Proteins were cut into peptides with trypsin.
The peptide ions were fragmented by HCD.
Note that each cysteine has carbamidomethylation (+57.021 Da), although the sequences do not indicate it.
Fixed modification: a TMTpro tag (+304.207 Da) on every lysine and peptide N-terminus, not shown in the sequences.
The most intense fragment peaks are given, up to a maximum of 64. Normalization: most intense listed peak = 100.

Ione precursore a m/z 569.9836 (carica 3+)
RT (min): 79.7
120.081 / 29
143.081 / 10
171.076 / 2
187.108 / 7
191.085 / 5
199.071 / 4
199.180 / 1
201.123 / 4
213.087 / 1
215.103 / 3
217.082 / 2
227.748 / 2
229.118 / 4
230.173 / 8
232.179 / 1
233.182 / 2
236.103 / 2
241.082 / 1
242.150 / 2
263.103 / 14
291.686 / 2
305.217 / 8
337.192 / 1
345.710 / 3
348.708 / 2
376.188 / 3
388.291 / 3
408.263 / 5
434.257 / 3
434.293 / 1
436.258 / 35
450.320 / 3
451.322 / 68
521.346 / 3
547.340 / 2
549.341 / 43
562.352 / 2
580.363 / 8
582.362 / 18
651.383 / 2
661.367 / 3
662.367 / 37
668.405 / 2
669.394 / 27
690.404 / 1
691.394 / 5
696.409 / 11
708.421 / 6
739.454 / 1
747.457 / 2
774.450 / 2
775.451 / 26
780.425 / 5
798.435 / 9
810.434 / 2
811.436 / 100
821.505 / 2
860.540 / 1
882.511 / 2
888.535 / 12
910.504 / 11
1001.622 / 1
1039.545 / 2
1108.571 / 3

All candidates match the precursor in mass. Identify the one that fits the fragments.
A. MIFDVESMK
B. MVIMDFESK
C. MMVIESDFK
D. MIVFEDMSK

A
b and y ions matched: 11 for A, 2 for B, 2 for C and 5 for D.

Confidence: 99%
Peak labels: 120.081 = F immonium | 187.108 = internal DV-CO | 199.071 = internal ES-H2O | 201.123 = internal VE-CO | 215.103 = internal DV | 217.082 = internal ES | 229.118 = internal VE | 263.103 = internal FD | 291.686 = y2++ | 305.217 = cleaved tag | 376.188 = internal IFD | 408.263 = a1 | 434.293 = y1-NH3 | 436.258 = b1 | 451.322 = y1 | 521.346 = a2 | 549.341 = b2 | 582.362 = y2 | 651.383 = y3-H2O | 669.394 = y3 | 696.409 = b3 | 780.425 = y4-H2O | 798.435 = y4 | 811.436 = b4 | 882.511 = a5 | 910.504 = b5 | 1039.545 = b6 | 1108.571 = b7-H2O